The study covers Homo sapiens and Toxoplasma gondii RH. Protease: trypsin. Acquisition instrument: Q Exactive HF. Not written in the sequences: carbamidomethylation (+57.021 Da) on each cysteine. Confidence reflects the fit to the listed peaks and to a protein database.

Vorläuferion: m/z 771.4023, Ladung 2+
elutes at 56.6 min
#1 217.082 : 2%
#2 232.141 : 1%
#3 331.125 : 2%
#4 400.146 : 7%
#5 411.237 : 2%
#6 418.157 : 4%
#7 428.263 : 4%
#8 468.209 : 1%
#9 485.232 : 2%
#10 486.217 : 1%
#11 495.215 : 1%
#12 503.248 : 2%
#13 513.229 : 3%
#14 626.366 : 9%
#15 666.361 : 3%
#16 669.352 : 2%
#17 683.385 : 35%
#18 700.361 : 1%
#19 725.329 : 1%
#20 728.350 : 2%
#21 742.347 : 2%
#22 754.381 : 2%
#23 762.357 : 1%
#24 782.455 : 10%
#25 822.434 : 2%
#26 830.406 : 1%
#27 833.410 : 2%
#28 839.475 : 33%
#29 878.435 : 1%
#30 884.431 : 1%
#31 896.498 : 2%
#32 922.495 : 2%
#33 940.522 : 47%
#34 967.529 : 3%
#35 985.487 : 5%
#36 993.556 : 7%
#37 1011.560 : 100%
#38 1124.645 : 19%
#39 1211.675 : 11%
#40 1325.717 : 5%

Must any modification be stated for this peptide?
Negative.

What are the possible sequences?
SENSIATGVGPTPVGR (0.99)

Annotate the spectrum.
y11+ (1011.560) | y10+ (940.522) | y7+ (683.385) | y9+ (839.475) | y12+ (1124.645) | y13+ (1211.675) | y8+ (782.455) | y6+ (626.366) | b4-H2O+ (400.146) | y11-H2O+ (993.556) | y14+ (1325.717) | y4+ (428.263) | b4+ (418.157) | y7-NH3+ (666.361) | b5-H2O+ (513.229) | b2+ (217.082) | b3+ (331.125) | y4-NH3+ (411.237) | y2+ (232.141)